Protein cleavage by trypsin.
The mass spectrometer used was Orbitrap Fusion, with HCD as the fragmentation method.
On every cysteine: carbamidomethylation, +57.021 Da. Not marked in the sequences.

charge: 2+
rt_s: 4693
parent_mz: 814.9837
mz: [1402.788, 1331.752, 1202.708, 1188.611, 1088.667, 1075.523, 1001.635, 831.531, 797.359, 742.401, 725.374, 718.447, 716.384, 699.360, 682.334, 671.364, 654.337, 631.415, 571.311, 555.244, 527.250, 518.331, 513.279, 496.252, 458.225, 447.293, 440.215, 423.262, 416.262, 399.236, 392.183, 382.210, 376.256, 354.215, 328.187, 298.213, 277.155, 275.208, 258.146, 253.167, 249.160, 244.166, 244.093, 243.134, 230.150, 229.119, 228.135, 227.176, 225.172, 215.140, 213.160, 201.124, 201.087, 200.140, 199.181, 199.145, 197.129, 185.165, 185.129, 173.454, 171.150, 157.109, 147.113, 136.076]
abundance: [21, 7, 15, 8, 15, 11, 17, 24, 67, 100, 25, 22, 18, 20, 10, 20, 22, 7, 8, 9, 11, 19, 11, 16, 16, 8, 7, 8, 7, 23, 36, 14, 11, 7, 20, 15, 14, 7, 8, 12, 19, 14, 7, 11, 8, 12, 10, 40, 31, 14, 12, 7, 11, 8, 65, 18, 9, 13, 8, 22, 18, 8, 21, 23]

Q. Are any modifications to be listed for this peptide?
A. No, there is none to report.

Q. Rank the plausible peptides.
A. {"IIAENSGILSIAATKK": "99%"}

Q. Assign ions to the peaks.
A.
- 147.113: y1
- 275.208: y2
- 376.256: y3
- 447.293: y4
- 518.331: y5
- 631.415: y6
- 718.447: y7
- 831.531: y8
- 1001.635: y10
- 1088.667: y11
- 1202.708: y12
- 1331.752: y13
- 1402.788: y14
- 227.176: b2
- 298.213: b3
- 199.181: a2
- 258.146: internal SGI

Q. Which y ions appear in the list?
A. y1, y2, y3, y4, y5, y6, y7, y8, y10, y11, y12, y13 and y14.

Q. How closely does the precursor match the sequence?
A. m/z calculated: 814.9827. Resulting error: +1.2 ppm.